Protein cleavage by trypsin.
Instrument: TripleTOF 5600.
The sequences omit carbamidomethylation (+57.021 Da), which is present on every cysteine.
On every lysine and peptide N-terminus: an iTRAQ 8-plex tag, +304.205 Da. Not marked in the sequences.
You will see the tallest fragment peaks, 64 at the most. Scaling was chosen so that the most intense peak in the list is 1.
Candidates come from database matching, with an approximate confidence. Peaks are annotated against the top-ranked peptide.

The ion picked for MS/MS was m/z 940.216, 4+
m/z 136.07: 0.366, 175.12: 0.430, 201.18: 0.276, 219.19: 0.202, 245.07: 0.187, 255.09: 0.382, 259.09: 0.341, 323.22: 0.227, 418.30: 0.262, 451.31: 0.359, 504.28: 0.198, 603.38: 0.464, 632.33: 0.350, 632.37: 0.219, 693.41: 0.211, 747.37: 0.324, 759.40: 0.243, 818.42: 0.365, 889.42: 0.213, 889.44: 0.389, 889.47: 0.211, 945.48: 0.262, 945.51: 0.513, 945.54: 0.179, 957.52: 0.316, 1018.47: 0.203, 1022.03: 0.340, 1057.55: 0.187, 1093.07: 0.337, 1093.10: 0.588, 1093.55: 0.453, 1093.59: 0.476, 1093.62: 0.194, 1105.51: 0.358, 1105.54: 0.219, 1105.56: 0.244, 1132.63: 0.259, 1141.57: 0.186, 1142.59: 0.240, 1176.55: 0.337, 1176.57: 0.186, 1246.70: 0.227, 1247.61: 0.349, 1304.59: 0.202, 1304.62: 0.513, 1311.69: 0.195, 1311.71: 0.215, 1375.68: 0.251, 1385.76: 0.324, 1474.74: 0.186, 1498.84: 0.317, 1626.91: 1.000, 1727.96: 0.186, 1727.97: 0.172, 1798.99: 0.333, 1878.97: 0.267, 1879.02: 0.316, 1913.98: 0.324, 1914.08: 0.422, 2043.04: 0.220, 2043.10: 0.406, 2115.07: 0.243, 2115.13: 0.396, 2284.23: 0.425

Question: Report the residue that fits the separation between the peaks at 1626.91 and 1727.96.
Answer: The interval measures 101.05 and matches threonine (T), residue mass 101.05.

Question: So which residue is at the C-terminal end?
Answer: Arginine, symbol R.

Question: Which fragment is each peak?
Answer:
- y1, 175.12
- y4, 504.28
- y5, 632.33
- y6, 747.37
- y8, 889.44
- b15++, 957.52
- y9, 1018.47
- b16++, 1022.03
- b17++, 1057.55
- b18++, 1093.07
- y10, 1105.51
- b19++, 1142.59
- y11, 1176.55
- y12, 1247.61
- y13, 1304.62
- b10, 1385.76
- b11, 1498.84
- b12, 1626.91
- b13, 1727.96
- b14, 1798.99
- b16, 2043.04
- b19, 2284.23

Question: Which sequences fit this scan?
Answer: ELAANRPLSELQTADEAAVVAGAASEAADQTVER
Match confidence: very strong

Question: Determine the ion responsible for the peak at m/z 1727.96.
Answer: It is b13 at m/z 1727.96: the first 13 residues (ELAANRPLSELQT), charge 1+.

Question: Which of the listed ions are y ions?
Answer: y1, y4, y5, y6, y8, y9, y10, y11, y12 and y13.

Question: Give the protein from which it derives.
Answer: Suppressor of forked domain-containing protein (Ahy_A06g027801, A0A445CPT5), residues 438 to 471.